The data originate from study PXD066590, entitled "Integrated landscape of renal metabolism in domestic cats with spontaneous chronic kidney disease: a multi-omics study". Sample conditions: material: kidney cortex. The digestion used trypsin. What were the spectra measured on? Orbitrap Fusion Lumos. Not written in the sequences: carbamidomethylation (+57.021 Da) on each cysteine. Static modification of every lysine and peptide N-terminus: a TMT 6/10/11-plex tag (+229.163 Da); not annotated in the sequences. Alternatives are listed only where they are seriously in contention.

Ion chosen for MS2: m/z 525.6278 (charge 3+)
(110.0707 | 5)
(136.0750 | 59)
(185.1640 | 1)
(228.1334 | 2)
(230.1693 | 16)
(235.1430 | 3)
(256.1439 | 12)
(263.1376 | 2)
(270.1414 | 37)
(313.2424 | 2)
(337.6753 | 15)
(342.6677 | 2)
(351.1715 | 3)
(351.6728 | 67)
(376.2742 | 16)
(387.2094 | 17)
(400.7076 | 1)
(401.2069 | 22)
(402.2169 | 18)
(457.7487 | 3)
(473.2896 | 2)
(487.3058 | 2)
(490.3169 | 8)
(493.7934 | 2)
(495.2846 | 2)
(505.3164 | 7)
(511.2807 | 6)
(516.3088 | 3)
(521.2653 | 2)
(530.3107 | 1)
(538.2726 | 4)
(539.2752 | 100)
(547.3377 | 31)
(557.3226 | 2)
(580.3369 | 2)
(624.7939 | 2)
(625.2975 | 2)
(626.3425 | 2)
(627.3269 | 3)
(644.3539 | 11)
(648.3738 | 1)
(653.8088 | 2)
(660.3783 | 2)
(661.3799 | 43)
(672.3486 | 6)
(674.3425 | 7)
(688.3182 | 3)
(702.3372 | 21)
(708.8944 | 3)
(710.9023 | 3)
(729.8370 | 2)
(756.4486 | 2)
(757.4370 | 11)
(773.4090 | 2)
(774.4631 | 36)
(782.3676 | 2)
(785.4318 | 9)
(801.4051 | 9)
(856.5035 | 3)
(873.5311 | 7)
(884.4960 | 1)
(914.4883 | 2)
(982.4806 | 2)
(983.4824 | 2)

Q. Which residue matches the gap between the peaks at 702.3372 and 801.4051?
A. That is a gap of 99.0679, so it matches valine (V) (residue mass 99.0684).

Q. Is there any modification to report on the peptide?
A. No, nothing to report.

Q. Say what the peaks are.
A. imm H = 110.07, imm Y = 136.08, LN internal = 228.13, cleaved tag = 230.17, YV-28 internal = 235.14, YV internal = 263.14, b3^2+ = 270.14, b4-18^2+ = 342.67, b4^2+ = 351.67, y1 = 376.27, b5^2+ = 401.21, b2 = 402.22, b6^2+ = 457.75, y2-17 = 473.29, y2 = 490.32, a3 = 511.28, b3-18 = 521.27, y3-17 = 530.31, b3 = 539.28, y3 = 547.34, y4-17 = 644.35, y4 = 661.38, a4 = 674.34, b4 = 702.34, y5-17 = 757.44, a5 = 773.41, y5 = 774.46, b5 = 801.41, y6-17 = 856.50, y6 = 873.53, b6 = 914.49

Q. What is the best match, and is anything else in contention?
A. GDHYVLNGNK
Confidence: 99%
Other contenders: none close

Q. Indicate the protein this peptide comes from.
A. Isovaleryl-CoA dehydrogenase, mitochondrial (IVD, A0ABI7Y7Z3), residues 190 to 199.